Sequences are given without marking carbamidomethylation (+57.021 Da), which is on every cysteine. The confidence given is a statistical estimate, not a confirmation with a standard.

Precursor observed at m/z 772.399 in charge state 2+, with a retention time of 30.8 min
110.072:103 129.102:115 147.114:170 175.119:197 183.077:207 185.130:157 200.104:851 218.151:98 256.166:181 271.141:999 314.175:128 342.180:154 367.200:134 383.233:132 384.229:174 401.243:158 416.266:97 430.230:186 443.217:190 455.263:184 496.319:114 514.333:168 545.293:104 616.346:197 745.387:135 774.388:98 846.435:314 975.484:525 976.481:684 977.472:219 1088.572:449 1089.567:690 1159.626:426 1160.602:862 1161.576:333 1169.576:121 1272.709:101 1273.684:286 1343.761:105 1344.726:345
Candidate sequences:
1) ARPFPDGLAEDIDK (60%)
2) something else (40%)
Precursor neutral mass: 1542.783 Da
Marked peaks:
  129.102 y1-H2O
  147.114 y1
  1169.576 b11
Likely also present: AQALAIETEAELQR (2+), giving y1 175.119, b2 200.104, b3 271.141, b5 455.263, y5 616.346, y6 745.387, y7 846.435

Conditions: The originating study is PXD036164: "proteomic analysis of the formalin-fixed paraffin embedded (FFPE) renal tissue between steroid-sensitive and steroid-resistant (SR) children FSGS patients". The specimen is from Homo sapiens. Experimental condition: material: kidney biopsy, formalin-fixed paraffin-embedded; clinical group: focal segmental glomerulosclerosis (children). The protease used was trypsin. Instrument used: Q Exactive HF. Fragmentation used: HCD.